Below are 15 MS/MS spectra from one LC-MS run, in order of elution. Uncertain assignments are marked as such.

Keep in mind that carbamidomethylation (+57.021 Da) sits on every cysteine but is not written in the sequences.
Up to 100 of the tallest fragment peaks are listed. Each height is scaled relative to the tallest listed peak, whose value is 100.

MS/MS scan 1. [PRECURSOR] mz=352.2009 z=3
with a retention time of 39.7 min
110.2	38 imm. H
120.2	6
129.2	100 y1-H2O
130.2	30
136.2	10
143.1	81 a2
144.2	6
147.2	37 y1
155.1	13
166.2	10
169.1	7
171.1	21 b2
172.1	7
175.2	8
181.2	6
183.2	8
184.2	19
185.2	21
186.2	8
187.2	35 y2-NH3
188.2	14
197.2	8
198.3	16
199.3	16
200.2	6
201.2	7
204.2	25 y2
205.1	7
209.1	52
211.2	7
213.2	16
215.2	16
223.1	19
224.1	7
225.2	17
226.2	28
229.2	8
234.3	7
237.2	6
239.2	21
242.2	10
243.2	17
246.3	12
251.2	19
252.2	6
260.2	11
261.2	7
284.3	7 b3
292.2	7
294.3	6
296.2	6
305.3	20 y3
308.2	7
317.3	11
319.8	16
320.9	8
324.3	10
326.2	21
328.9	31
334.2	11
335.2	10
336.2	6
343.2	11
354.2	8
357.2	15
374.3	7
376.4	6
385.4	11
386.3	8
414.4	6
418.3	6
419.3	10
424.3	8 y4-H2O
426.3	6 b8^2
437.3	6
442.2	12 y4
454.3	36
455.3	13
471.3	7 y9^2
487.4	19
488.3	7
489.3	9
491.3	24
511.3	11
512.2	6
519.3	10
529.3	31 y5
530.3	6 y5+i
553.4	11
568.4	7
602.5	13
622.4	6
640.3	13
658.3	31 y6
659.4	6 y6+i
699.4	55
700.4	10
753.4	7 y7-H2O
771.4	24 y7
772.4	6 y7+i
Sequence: LGLLESHTGK 99%

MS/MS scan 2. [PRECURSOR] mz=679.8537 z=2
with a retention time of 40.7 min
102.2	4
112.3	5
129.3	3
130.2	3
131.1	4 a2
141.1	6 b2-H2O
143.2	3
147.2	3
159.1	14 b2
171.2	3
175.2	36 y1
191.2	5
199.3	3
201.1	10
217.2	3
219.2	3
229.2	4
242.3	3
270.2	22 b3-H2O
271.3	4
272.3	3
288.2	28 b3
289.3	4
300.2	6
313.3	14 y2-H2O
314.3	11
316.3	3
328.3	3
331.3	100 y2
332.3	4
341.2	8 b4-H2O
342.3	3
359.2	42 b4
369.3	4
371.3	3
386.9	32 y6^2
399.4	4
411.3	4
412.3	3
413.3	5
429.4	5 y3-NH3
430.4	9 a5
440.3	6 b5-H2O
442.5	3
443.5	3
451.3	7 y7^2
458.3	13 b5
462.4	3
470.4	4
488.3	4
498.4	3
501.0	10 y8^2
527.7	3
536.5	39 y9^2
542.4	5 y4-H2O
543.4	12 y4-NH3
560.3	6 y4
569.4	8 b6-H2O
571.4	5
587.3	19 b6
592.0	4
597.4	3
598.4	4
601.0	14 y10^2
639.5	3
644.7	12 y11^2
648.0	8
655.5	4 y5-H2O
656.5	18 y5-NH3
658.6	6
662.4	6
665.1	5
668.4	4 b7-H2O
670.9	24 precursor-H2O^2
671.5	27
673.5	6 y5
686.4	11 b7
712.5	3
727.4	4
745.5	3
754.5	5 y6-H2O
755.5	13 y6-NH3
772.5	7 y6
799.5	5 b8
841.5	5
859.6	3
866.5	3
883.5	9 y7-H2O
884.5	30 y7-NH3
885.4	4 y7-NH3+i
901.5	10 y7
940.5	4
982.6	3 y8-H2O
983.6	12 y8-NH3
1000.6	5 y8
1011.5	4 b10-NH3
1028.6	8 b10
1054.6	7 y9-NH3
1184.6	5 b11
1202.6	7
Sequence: ASEAVEVINDRR 99%

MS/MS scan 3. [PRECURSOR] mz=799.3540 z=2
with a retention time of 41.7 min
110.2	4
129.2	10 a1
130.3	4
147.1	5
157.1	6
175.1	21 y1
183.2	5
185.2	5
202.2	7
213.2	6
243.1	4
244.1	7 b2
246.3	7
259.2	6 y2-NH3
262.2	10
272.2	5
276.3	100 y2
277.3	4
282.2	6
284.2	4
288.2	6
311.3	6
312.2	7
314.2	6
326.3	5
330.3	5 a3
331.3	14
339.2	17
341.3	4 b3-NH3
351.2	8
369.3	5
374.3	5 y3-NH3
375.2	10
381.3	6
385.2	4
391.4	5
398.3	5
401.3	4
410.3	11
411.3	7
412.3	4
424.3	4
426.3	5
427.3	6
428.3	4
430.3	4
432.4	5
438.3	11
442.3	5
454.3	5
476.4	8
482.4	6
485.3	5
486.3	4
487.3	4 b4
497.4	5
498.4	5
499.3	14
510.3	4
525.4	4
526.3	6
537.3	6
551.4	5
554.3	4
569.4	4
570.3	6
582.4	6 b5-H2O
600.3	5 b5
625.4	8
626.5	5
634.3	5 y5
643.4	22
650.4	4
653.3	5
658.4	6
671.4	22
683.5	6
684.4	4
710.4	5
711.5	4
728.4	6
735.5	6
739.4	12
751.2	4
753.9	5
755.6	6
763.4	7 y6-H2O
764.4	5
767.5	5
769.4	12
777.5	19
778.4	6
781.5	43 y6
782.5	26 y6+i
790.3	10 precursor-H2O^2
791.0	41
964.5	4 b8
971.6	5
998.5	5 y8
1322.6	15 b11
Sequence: RSNEICGFNEDTR 99%

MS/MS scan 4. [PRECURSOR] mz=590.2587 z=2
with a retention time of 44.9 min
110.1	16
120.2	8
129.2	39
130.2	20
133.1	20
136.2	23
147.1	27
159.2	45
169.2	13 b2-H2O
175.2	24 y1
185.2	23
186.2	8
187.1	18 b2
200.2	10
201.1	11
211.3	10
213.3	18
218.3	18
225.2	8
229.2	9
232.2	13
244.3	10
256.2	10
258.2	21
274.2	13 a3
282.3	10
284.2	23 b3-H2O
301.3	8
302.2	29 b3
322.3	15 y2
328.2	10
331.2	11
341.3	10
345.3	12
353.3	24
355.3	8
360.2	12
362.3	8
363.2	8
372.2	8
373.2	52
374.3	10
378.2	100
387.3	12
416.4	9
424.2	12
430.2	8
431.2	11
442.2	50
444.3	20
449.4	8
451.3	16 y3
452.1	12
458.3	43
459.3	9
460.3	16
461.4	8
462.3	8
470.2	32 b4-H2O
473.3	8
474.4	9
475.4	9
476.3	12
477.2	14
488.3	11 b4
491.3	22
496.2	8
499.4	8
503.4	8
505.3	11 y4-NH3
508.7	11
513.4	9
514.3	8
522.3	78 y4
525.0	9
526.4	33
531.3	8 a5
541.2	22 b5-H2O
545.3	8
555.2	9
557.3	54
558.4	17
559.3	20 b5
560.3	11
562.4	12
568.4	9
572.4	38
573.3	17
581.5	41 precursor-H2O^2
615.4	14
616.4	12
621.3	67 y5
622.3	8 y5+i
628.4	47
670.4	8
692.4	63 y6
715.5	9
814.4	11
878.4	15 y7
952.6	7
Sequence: EGDWAVAEM(+15.99)R 99%

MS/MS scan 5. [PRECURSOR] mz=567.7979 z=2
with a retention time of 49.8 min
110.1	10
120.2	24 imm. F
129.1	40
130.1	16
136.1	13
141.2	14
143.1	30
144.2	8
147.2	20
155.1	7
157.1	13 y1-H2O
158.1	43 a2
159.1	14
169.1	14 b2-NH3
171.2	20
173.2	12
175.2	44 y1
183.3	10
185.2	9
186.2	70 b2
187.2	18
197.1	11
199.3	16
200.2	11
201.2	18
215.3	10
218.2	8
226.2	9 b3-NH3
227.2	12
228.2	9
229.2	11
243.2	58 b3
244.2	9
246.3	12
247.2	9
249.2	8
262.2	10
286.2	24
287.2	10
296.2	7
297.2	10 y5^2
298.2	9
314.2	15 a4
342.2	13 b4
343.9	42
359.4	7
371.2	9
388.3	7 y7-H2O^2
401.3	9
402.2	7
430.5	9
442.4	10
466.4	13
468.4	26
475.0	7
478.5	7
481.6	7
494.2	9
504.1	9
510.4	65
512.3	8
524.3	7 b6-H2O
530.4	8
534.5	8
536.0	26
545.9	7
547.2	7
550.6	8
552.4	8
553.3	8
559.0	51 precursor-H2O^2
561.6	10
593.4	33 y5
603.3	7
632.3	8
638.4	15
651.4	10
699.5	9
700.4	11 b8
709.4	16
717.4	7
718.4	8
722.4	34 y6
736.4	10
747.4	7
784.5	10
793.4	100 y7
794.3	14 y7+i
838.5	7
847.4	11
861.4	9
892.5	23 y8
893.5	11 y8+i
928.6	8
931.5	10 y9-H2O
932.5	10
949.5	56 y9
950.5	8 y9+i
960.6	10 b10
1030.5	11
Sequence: NAGVAEGTLFR 99%

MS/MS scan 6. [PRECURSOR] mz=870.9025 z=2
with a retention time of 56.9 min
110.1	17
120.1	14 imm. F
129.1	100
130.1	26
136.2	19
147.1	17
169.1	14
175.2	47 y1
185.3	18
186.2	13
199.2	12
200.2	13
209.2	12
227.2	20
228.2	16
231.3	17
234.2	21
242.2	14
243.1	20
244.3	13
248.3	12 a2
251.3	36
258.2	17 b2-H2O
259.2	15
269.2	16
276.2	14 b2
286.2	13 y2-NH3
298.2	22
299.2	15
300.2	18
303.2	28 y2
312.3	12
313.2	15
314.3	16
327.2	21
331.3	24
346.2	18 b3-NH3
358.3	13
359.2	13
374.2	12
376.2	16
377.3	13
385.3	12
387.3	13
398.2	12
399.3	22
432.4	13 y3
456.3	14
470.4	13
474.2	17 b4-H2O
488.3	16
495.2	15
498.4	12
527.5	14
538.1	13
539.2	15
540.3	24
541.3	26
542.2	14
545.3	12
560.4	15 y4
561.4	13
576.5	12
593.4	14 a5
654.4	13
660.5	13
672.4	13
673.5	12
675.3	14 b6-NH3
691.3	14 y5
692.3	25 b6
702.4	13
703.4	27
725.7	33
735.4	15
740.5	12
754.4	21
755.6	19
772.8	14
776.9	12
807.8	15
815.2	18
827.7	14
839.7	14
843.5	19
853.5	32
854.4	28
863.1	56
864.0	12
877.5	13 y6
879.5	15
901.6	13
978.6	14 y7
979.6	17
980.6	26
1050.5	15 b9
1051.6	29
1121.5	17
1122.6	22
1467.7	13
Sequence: KFSEEAATWMQEQR 90%

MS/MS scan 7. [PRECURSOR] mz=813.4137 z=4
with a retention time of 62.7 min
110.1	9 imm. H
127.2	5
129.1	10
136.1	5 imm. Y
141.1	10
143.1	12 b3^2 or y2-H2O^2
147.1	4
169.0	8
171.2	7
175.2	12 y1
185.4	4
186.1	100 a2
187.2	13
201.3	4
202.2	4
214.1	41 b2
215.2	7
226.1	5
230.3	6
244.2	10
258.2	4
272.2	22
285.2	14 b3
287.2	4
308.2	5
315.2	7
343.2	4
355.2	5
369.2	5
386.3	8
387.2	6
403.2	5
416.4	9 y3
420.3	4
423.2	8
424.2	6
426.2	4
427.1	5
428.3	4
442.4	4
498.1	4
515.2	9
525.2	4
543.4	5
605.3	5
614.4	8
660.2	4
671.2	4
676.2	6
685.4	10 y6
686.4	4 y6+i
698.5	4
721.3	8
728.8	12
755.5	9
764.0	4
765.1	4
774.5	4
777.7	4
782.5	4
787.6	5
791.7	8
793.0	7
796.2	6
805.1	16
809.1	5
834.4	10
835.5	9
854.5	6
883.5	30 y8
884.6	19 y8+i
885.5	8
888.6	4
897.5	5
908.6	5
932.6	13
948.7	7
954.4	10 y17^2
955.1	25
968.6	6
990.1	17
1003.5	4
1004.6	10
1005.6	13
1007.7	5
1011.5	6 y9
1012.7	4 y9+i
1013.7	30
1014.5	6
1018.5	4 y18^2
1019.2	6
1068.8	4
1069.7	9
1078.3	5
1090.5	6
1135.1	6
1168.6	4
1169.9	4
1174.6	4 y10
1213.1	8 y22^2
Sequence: NVAGDAAEVSSITKPGAEIHEYQPTPGDIKR 99%

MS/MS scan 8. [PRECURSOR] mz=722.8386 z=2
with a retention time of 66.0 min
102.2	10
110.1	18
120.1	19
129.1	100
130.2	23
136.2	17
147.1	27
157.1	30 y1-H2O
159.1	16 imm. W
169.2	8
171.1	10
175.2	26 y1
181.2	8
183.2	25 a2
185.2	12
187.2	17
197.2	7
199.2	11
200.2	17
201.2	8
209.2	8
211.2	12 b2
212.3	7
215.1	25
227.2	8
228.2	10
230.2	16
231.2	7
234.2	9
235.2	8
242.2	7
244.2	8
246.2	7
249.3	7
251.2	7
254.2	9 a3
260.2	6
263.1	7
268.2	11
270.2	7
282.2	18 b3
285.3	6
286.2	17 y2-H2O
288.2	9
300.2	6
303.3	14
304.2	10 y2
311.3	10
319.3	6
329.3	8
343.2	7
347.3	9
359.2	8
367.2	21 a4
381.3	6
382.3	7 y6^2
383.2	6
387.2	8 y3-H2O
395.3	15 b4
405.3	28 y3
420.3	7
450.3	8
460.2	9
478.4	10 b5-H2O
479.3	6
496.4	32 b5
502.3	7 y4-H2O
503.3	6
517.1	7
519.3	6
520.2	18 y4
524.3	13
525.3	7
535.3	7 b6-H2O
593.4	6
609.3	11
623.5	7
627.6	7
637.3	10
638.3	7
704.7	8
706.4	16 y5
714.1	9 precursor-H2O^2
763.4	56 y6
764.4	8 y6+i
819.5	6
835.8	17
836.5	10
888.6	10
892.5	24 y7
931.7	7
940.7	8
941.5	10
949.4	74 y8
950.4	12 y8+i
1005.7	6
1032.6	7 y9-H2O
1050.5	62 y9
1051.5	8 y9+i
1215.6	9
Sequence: (-17.03)-QVALTGEGWDTER 99%

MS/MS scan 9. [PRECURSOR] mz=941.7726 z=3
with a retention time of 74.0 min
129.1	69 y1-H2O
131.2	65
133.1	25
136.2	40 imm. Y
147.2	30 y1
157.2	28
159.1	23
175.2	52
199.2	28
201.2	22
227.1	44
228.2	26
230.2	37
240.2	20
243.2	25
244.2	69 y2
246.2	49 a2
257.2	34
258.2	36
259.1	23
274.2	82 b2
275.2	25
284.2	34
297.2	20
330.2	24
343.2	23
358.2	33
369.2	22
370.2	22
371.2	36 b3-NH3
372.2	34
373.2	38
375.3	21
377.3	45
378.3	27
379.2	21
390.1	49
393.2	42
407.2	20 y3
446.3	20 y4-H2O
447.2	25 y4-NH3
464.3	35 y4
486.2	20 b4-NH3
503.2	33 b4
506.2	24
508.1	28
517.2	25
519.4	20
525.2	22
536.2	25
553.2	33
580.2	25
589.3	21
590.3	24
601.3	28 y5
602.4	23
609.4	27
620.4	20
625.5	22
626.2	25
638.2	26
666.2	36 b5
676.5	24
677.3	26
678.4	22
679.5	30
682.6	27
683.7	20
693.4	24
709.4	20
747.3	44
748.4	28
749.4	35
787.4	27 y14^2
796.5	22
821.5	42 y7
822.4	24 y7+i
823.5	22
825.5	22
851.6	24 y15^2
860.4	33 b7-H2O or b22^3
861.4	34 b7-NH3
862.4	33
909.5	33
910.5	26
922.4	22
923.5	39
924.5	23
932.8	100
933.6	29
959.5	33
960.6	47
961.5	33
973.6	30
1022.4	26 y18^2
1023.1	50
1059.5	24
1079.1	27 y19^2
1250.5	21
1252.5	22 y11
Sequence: ICNDYIVNEQHAISACLGYHGYPK as its M+1 isotope 90%

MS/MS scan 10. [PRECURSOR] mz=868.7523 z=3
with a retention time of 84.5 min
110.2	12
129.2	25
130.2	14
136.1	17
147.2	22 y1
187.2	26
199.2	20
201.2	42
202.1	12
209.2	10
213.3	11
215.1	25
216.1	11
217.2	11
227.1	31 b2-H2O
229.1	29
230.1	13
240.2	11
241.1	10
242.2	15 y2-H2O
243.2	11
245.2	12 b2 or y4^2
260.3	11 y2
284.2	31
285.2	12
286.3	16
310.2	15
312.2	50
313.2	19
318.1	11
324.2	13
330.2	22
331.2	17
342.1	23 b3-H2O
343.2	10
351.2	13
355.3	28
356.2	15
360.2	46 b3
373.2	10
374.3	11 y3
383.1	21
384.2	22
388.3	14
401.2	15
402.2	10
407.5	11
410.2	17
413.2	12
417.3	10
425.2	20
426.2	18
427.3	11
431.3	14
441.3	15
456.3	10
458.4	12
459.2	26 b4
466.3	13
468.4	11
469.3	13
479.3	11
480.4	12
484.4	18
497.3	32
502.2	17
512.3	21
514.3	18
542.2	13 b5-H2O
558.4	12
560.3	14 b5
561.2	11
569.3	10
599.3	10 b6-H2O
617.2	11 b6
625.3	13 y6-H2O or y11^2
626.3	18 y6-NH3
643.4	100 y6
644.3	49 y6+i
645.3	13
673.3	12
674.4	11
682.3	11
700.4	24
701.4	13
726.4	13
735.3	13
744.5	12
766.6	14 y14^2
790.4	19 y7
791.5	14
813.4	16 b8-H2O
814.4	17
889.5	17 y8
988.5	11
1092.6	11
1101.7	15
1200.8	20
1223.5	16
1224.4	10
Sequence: (+42.01)-TTDVTGTIELPEGVEMVM(+15.99)PGDNIK 98%

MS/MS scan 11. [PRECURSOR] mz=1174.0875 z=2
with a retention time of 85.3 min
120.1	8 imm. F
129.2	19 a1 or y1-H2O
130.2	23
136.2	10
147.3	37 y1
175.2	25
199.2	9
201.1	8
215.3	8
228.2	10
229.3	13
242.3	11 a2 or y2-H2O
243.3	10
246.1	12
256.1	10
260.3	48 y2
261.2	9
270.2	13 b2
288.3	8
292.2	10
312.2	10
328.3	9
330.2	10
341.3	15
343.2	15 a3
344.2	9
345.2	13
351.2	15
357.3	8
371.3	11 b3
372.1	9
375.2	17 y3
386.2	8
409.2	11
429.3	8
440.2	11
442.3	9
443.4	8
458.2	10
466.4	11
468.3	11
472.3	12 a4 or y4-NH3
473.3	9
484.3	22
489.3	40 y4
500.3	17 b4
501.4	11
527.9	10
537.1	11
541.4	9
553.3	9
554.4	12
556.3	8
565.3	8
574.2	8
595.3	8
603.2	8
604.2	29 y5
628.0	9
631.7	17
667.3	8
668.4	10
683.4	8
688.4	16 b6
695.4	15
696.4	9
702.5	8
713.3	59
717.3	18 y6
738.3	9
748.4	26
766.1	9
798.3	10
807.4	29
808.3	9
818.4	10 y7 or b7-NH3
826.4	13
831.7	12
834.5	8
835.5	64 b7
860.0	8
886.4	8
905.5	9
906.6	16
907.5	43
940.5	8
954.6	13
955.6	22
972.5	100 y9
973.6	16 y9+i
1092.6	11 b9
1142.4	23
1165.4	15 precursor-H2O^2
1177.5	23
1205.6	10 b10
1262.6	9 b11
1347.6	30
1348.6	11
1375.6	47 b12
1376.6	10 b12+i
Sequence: RLTEMGFPCIGLPGTIDNDIK 99%

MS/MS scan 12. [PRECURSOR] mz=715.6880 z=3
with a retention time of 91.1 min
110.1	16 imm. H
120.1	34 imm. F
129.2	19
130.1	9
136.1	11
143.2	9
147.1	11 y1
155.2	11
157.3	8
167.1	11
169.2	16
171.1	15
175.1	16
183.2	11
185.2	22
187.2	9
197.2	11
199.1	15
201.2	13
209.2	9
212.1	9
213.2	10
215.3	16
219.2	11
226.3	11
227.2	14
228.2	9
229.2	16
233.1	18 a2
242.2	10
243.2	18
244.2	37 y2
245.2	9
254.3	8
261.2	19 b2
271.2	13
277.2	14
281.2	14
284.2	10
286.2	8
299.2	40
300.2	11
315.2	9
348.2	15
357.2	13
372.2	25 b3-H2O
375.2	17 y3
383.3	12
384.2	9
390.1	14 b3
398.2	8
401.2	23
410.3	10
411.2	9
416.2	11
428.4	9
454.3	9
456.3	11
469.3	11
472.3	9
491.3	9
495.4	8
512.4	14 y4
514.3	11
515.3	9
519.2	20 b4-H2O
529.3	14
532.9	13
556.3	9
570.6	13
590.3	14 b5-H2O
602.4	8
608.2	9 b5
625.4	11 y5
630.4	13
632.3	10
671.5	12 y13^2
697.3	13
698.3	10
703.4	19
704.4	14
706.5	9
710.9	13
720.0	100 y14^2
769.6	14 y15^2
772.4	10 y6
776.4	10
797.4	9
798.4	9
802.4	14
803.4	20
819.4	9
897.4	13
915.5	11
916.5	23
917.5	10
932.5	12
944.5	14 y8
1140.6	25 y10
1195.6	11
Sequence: EMEFAVPGGSPVTAFLHMPK 99%

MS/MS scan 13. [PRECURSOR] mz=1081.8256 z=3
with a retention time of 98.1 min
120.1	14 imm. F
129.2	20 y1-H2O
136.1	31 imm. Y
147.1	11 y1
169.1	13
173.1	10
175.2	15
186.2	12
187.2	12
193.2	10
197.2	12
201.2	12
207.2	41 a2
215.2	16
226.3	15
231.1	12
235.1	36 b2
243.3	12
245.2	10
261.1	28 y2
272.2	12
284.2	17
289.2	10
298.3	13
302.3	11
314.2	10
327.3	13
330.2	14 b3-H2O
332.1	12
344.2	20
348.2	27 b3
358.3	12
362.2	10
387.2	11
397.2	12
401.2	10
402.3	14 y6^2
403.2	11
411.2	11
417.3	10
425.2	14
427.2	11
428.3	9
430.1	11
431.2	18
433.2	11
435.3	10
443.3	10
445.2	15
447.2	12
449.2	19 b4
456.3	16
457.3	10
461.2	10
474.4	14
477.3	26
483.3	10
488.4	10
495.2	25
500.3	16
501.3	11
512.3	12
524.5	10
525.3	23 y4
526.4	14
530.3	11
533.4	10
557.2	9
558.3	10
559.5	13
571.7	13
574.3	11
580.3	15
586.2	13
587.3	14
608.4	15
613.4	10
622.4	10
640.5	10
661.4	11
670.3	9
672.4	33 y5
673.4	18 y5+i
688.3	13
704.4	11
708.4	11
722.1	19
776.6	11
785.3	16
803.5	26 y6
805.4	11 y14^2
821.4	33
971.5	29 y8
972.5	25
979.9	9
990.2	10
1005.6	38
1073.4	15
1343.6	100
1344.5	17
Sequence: SFLTSLGYGFEGDM(+15.99)LTIDDGHPAMFTYNK 90%

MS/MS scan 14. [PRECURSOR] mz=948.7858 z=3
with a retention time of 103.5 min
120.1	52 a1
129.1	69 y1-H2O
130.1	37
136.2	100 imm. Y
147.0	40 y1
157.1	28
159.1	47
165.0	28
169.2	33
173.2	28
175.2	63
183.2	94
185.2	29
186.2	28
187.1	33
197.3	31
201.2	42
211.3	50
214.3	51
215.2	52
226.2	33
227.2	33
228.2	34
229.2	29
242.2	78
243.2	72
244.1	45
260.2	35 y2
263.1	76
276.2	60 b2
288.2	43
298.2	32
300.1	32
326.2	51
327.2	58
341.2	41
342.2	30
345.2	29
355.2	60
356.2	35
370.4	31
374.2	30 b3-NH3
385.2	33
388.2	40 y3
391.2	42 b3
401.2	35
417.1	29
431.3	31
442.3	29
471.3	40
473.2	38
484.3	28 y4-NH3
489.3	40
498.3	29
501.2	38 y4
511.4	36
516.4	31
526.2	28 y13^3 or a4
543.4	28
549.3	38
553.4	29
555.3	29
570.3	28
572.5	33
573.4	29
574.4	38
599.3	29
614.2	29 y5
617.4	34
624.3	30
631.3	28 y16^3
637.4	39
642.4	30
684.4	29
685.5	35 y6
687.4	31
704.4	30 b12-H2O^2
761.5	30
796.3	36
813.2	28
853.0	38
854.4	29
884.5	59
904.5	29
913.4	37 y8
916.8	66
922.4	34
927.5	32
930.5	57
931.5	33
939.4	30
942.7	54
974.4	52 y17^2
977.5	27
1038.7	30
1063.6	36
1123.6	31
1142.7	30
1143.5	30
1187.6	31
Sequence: M(+15.99)QDYTLEGEEGRDMM(+15.99)LLDALIQLK 50%; M(+15.99)QDYTLEGEEGRDM(+15.99)MLLDALIQLK 45%
Localization is not certain.

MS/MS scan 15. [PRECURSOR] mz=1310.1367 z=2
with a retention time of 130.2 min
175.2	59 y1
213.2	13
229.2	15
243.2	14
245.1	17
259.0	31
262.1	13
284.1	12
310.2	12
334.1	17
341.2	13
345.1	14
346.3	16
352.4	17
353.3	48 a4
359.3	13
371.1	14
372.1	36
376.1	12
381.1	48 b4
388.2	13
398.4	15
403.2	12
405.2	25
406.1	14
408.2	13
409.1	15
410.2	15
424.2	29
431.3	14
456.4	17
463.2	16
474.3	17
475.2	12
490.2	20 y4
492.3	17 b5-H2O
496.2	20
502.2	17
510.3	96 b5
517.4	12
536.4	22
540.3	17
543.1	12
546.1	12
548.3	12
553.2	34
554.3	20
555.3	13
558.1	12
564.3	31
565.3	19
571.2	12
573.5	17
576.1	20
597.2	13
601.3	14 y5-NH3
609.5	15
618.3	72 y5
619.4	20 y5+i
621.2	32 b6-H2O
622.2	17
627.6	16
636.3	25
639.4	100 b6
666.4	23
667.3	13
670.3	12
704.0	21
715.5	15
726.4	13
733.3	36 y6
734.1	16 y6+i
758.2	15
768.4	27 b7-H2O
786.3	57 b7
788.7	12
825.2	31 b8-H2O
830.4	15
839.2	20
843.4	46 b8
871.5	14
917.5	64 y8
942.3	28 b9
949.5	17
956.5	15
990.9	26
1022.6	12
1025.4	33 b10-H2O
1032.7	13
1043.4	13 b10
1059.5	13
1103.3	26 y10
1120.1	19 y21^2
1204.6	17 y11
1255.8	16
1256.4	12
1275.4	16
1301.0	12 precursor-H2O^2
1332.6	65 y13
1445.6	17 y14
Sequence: (-17.03)-QGVLEEFGVTMIGATADAIDKAEDR 99%

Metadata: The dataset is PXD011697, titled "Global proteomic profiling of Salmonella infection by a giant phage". Biological source: Salmonella phage SPN3US. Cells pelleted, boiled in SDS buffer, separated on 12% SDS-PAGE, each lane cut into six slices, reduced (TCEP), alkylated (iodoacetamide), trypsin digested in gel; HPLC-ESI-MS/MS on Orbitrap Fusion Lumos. Sample conditions: material: cells; medium: M9CA medium with glucose. Cleaved with trypsin. Spectra were acquired on Orbitrap Fusion Lumos. Low-resolution MS/MS; allow 0.5 m/z on fragment masses.